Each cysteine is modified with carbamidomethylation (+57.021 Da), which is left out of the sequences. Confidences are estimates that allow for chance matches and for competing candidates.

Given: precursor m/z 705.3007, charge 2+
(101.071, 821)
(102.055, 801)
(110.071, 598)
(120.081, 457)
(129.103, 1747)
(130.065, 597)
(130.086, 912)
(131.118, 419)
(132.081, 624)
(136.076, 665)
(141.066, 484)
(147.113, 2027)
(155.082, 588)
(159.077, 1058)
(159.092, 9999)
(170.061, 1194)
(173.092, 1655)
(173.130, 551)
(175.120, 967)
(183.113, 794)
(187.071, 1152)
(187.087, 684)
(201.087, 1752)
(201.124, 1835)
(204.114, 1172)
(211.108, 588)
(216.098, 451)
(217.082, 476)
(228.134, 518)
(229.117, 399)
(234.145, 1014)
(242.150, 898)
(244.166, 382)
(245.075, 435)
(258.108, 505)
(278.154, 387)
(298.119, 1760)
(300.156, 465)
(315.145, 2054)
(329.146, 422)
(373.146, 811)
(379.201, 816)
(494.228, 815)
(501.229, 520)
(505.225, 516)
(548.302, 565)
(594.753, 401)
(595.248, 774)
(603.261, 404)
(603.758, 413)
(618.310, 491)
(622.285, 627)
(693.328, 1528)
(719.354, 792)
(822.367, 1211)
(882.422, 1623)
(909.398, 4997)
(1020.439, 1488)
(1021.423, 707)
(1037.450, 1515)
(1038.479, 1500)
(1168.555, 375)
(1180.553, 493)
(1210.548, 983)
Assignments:
* 147.11 = y1
* 278.15 = y2
* 379.20 = y3
* 494.23 = y4
* 622.29 = y5
* 693.33 = y6
* 822.37 = y7
* 909.40 = y8
* 1037.45 = y9
* 187.07 = b2
* 373.15 = b3
* 129.10 = y1-H2O
* 130.09 = y1-NH3
* 1020.44 = y9-NH3
* 603.26 = y10-H2O²⁺
* 603.76 = y10-NH3²⁺
* 159.08 = a2
* 216.10 = internal QS
* 217.08 = internal SE
* 315.15 = internal WQ
* 329.15 = internal EAQ
* 101.07 = imm(Q)
* 102.06 = imm(E)
* 159.09 = imm(W)
Matches:
1) GEWQSEAQDTMK, fairly high, 90%
Mods: none; Molecular formula: C58H88N16O23S; Precursor error: -4.3 ppm; Backbone bonds with an ion: 10 of 11; Source protein: Gamma-aminobutyric acid type B receptor subunit 1 (Gabbr1, Q9WV18); Organism: Mus musculus; Neutral mass: 1408.587 Da; Order not shown by the fragments: G1-E2
Probably co-isolated: AEGDGVYTLNDEK, 2+, precursor 705.82. Ions: b2 201.09, b3 258.11, y4 505.23, y5 618.31, y6 719.35, y7 882.42

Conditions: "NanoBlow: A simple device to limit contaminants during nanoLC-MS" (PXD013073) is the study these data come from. The sample analysed here came from Mus musculus. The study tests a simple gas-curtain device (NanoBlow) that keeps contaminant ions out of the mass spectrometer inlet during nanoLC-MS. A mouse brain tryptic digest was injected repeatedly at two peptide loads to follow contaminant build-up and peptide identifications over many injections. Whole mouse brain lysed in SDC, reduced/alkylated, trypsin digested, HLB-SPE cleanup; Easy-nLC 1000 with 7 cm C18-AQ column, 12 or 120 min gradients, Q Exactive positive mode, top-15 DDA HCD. Experimental condition: material: brain tryptic digest; dose: 100 ng peptide injected. Digest: trypsin. MS instrument: Q Exactive | fragmentation: HCD.